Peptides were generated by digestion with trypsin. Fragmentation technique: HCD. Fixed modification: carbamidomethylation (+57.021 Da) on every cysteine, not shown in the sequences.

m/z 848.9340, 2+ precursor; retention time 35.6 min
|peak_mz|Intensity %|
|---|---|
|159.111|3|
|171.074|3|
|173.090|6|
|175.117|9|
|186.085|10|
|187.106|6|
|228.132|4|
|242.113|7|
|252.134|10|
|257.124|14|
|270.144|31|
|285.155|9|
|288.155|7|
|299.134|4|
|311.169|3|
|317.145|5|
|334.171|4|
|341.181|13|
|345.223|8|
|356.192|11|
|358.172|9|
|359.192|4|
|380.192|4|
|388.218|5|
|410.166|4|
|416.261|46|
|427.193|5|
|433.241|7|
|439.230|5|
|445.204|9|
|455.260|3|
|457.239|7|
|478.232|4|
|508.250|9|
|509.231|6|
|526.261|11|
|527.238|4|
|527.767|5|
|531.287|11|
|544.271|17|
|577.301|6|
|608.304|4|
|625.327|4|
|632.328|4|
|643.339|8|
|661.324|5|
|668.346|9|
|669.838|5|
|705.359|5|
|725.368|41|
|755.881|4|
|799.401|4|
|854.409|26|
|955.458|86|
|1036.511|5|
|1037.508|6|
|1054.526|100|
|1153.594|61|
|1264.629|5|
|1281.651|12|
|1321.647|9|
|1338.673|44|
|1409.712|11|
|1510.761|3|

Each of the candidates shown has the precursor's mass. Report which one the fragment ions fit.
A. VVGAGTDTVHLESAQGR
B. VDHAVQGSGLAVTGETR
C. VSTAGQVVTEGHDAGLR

Answer: C (VSTAGQVVTEGHDAGLR).

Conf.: confident, 99%
Fragment assignments:
m/z 175.117: y1 +R
m/z 345.223: y3 +GL
m/z 416.261: y4 +A
m/z 531.287: y5 +D
m/z 668.346: y6 +H
m/z 725.368: y7 +G
m/z 854.409: y8 +E
m/z 955.458: y9 +T
m/z 478.232: y9^2+
m/z 1054.526: y10 +V
m/z 527.767: y10^2+
m/z 1153.594: y11 +V
m/z 577.301: y11^2+
m/z 1281.651: y12 +Q
m/z 1338.673: y13 +G
m/z 669.838: y13^2+
m/z 1409.712: y14 +A
m/z 705.359: y14^2+
m/z 1510.761: y15 +T
m/z 755.881: y15^2+
m/z 799.401: y16^2+ +S
m/z 187.106: b2 +VS
m/z 288.155: b3 +T
m/z 359.192: b4 +A
m/z 544.271: b6 +GQ
m/z 643.339: b7 +V
m/z 1036.511: y10-18
m/z 1037.508: y10-17
m/z 1264.629: y12-17
m/z 632.328: y12-18^2+
m/z 1321.647: y13-17
m/z 661.324: y13-17^2+
m/z 270.144: b3-18
m/z 341.181: b4-18
m/z 526.261: b6-18
m/z 625.327: b7-18
m/z 159.111: a2
m/z 173.090: internal TA
m/z 186.085: internal GQ
m/z 228.132: internal QV
m/z 257.124: internal AGQ
m/z 285.155: internal GQV
m/z 317.145: internal STAG
m/z 356.192: internal AGQV
m/z 358.172: internal TAGQ